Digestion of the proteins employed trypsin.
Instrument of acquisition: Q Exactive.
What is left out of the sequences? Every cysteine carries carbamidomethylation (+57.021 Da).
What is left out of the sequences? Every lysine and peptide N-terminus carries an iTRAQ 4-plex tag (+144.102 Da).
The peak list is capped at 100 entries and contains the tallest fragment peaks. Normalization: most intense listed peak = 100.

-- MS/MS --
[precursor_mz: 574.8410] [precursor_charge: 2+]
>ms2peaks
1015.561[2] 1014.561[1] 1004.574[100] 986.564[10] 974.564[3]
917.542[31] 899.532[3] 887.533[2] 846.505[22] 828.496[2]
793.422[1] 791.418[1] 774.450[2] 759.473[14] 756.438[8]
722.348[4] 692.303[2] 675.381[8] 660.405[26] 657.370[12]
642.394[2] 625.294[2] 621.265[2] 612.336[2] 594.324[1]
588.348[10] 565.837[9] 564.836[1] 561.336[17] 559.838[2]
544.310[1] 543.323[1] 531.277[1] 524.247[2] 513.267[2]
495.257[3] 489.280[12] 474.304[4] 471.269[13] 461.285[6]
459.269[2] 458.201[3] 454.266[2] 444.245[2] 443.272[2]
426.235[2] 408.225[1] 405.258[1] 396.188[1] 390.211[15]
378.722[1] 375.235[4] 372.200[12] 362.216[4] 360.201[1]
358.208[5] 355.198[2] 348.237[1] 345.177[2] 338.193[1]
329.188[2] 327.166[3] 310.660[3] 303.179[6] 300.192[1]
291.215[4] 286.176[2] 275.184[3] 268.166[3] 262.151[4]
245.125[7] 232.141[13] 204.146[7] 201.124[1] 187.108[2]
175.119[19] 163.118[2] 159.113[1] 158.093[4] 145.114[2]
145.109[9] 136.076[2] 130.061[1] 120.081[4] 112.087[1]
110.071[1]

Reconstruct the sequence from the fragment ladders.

Precursor m/z 574.8410, charge 2+, neutral mass 1147.667 Da.

y ladder from the C-terminus, baseline water + proton = 19.018:
y1 175.119: +156.101 = R
y2 262.151: +87.032 = S
y3 375.235: +113.084 = L/I
y4 474.304: +99.069 = V
y5 561.336: +87.032 = S
y6 660.405: +99.069 = V
y7 759.473: +99.068 = V
y8 846.505: +87.032 = S
y9 917.542: +71.037 = A
Delta (MH+ - last y): 231.13 = S with the terminal +144.10

b ladder as read from the N-terminus, with a proton (1.007) as the base:
b1 232.141: +231.134 = S with the terminal +144.10
b2 303.179: +71.038 = A
b3 390.211: +87.032 = S
b4 489.280: +99.069 = V
b5 588.348: +99.068 = V
b6 675.381: +87.033 = S
b7 774.450: +99.069 = V
b8 887.533: +113.083 = L/I
b9 974.564: +87.031 = S
From the end of the b ladder to the whole peptide (MH+, less water): 156.10 = R

Result: SASVVSVISR, 1147.668 Da (calculated). The mass differences alone cannot distinguish L from I.

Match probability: 99%
Peak labels:
imm. R-NH3 112.09
intact tag 145.11
y1-NH3 158.09
internal SV-CO 159.11
y1 175.12
internal SV 187.11
internal IS 201.12
a1 204.15
b1 232.14
y2-NH3 245.13
y2 262.15
internal SVV-H2O 268.17
a2 275.18
internal SVV 286.18
internal SVI 300.19
b2 303.18
y3-NH3 358.21
a3 362.22
b3-H2O 372.20
y3 375.24
b3 390.21
a4 461.29
b4-H2O 471.27
y4 474.30
b4 489.28
y5-H2O 543.32
y5-NH3 544.31
y5 561.34
prec-H2O^2 565.84
b5 588.35
y6-H2O 642.39
b6-H2O 657.37
y6 660.41
b6 675.38
b7-H2O 756.44
y7 759.47
b7 774.45
y8-H2O 828.50
y8 846.51
b8 887.53
y9-H2O 899.53
y9 917.54
b9 974.56